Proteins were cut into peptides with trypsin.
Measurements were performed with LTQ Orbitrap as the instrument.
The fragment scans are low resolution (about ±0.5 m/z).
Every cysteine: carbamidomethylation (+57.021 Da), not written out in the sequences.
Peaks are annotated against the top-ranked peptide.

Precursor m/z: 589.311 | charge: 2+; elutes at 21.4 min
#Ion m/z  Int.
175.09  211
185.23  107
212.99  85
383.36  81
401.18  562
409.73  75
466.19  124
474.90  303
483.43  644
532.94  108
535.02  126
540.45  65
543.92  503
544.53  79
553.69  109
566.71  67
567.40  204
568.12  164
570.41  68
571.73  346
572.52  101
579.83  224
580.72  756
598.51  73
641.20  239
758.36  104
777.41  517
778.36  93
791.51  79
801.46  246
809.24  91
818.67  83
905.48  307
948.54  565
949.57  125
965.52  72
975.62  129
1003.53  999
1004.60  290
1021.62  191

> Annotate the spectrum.
1003.53 -> b8 | 580.72 -> parent-H2O²⁺ | 483.43 -> y7²⁺ | 401.18 -> y3 | 777.41 -> b6 | 1004.60 -> b8 iso1 | 175.09 -> y1 | 532.94 -> y8²⁺ | 185.23 -> a2 | 778.36 -> b6 iso1 | 212.99 -> b2 | 409.73 -> y6²⁺ | 965.52 -> y7 | 540.45 -> y4-NH3

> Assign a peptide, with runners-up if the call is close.
LVFCTRPER [99%]

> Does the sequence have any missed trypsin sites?
No, none.

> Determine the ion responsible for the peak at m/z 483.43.
The peak at m/z 483.43 is y7²⁺: the last 7 residues (FCTRPER), charge 2+.

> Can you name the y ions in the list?
y1, y3, y6, y7 and y8.